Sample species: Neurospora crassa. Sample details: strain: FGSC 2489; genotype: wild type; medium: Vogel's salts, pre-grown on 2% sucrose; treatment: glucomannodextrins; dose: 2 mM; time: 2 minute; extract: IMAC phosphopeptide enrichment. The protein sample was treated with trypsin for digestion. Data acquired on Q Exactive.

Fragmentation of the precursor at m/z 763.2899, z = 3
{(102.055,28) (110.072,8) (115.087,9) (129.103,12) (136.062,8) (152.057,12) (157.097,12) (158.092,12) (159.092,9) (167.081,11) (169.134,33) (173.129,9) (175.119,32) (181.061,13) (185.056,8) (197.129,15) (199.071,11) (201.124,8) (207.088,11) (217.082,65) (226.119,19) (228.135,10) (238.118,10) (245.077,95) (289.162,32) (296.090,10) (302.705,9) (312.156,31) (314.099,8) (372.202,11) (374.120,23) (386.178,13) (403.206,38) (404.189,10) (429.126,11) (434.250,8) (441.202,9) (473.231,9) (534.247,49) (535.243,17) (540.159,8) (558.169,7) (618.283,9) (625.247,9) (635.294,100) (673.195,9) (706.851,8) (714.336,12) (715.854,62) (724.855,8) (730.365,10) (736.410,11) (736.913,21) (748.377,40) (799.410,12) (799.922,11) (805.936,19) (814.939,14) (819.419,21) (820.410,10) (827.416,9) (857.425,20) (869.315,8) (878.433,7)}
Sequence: DEEPVDES(+79.97)DEDEALTMNGGR
Estimated confidence: 90%
Mods: phosphorylation on S8
Chemical formula: C86H135N24O45PS
Calculated mass: 2286.8471 Da
Explained intensity: 54%
Bonds covered: 9 of 19
Protein match: ATP-dependent bile acid permease (NCU03591, Q7S770)
Protein positions: 74-93
Taxon: Neurospora crassa
Observed mass: 2286.848 Da
Order not shown by the fragments: D1-E2, P4-E12
Assignments:
immonium E	102.055
y1-17	158.092
internal PV-28	169.134
y1	175.119
internal PV	197.129
a2	217.082
b2	245.077
y3	289.162
internal PVD	312.156
b3	374.120
y4-17	386.178
y4	403.206
internal EPVD	441.202
y5	534.247
y6	635.294
y7-18	730.365
y7	748.377
y8	819.419